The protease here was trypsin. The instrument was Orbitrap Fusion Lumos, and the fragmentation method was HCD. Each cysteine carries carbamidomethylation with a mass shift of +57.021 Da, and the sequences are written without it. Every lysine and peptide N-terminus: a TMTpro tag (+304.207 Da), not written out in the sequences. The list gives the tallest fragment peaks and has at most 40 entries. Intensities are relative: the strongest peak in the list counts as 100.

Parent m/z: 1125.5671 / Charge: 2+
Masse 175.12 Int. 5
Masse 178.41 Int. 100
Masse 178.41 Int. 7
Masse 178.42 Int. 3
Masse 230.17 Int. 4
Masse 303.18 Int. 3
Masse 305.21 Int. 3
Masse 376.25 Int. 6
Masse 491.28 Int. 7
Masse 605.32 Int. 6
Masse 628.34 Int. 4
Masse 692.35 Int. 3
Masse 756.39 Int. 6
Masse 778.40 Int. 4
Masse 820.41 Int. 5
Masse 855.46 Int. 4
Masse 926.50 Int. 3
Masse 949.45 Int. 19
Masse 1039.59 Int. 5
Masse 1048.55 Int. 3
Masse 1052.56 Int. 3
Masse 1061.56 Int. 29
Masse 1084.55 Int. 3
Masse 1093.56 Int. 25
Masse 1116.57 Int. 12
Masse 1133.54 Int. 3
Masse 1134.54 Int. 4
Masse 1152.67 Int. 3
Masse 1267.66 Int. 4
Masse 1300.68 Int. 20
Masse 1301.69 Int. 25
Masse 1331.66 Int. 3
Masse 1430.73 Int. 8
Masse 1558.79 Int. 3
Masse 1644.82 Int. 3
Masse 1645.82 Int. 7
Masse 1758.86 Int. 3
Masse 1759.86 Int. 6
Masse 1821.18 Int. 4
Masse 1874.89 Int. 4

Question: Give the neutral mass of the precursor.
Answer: It is 2249.120 Da, since (m/z − 1.00728) × 2 gives that value.

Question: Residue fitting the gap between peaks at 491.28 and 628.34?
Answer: Peak-to-peak difference 137.06; matches histidine (H), residue mass 137.06.

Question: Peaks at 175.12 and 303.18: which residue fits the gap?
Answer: Delta = 128.06; match: glutamine (Q) (residue mass 128.06).

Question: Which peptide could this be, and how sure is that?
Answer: EGHQVALLSGEM(+15.99)M(+15.99)VEQR [secure]

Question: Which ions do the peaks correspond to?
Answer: [(175.12, "y1 +R"), (303.18, "y2 +Q"), (1759.86, "y15"), (491.28, "b2 +EG"), (628.34, "b3 +H"), (756.39, "b4 +Q"), (855.46, "b5 +V"), (926.50, "b6 +A"), (1039.59, "b7 +L"), (1152.67, "b8 +L"), (1331.66, "y12-CH4SO"), (1430.73, "y13-CH4SO"), (1558.79, "y14-CH4SO"), (1093.56, "p-CH4SO^2"), (305.21, "intact tag")]

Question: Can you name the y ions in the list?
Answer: y1, y2 and y15.

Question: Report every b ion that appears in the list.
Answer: b2, b3, b4, b5, b6, b7 and b8.

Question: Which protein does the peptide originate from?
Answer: ATP-dependent RNA helicase DDX19A (DDX19A, Q9NUU7), residues 355 to 371 (other genes whose proteins hold it: 1).

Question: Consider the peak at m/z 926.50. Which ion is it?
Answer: mz=926.50; ion=b6; description=the first 6 residues (EGHQVA), charge 1+